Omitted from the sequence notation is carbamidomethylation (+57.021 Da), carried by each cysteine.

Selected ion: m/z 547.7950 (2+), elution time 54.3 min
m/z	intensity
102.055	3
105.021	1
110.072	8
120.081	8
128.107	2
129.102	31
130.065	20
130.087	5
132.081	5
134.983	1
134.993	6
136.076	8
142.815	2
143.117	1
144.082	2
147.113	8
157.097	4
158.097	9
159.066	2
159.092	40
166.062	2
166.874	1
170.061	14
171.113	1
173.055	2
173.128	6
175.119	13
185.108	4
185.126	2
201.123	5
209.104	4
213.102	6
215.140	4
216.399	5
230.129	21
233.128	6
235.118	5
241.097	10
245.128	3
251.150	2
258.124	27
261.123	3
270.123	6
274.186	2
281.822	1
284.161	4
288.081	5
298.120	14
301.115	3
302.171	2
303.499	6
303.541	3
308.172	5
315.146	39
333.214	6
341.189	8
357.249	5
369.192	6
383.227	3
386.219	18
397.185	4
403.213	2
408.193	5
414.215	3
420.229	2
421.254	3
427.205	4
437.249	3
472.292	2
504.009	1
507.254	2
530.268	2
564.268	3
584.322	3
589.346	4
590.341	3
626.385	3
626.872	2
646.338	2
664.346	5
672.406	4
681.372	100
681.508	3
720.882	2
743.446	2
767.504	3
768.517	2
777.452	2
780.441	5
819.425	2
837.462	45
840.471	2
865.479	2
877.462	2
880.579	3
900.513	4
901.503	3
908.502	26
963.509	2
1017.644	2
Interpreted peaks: 120.08: imm F, 129.10: int(GV-CO), 136.08: imm Y, 157.10: int(GV), 159.09: imm W, 175.12: y1, 230.13: a2, 245.13: int(PF), 258.12: b2, 274.19: y2, 315.15: b3, 341.19: y5(2+), 386.22: a4, 408.19: int(PFY), 414.22: b4, 420.23: y3-NH3, 437.25: y3, 584.32: y4, 664.35: y5-NH3, 681.37: y5, 780.44: y6, 837.46: y7, 908.50: y8
Proposed peptides:
* WAGVPFYVR 99%
Elemental formula: C55H75N13O11 | Calculated mass: 1093.5709 Da | Precursor mass error: +4.2 ppm | Backbone bonds with an ion: 8 of 8 | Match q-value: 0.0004 | Order not shown by the fragments: none

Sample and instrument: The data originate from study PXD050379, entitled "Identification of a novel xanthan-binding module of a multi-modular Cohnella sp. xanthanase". Sample: Cohnella sp. Sample details: strain: 56 VKM B-36720; genome: JAZDQE000000000; material: culture supernatant (secretome); extract: in-gel tryptic digest. Digest: trypsin. The spectra come from Q Exactive HF, and fragmentation was by HCD.